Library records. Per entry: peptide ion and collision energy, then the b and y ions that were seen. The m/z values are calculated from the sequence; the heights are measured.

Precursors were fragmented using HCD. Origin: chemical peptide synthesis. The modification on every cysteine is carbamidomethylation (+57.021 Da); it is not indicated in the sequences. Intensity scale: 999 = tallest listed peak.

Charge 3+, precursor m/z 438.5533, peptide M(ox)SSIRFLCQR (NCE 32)
- (175.119, 280) y1
- (232.108, 40) y3++
- (235.075, 20) b2
- (296.150, 10) b5++
- (303.178, 200) y2
- (362.184, 10) y5++
- (440.235, 470) y6++
- (463.208, 719) y3
- (496.777, 719) y7++
- (540.293, 999) y8++
- (576.292, 170) y4
- (583.809, 939) y9++
- (723.361, 260) y5

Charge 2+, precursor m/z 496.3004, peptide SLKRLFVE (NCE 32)
- (148.060, 529) y1
- (201.123, 250) b2
- (247.129, 330) y2
- (373.240, 160) b6++
- (396.242, 160) y6++
- (422.774, 250) b7++
- (452.784, 120) y7++
- (485.319, 160) b4
- (598.404, 160) b5
- (663.382, 280) y5
- (745.472, 629) b6
- (791.477, 999) y6
- (844.540, 240) b7
- (904.561, 20) y7

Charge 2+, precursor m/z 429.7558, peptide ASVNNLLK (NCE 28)
- (147.113, 210) y1
- (159.076, 370) b2
- (260.197, 150) y2
- (350.721, 140) y6++
- (373.281, 60) y3
- (394.237, 90) y7++
- (486.231, 10) b5
- (487.324, 130) y4
- (599.315, 20) b6
- (601.367, 999) y5
- (700.435, 909) y6
- (787.467, 490) y7

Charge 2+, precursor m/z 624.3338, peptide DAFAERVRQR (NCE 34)
- (175.119, 300) y1
- (187.071, 60) b2
- (303.178, 80) y2
- (334.140, 60) b3
- (357.728, 150) y5++
- (405.177, 20) b4
- (457.768, 20) y7++
- (459.279, 20) y3
- (473.249, 70) b8++
- (531.302, 40) y8++
- (566.820, 999) y9++
- (690.321, 60) b6
- (789.389, 30) b7
- (945.490, 50) b8
- (1073.549, 40) b9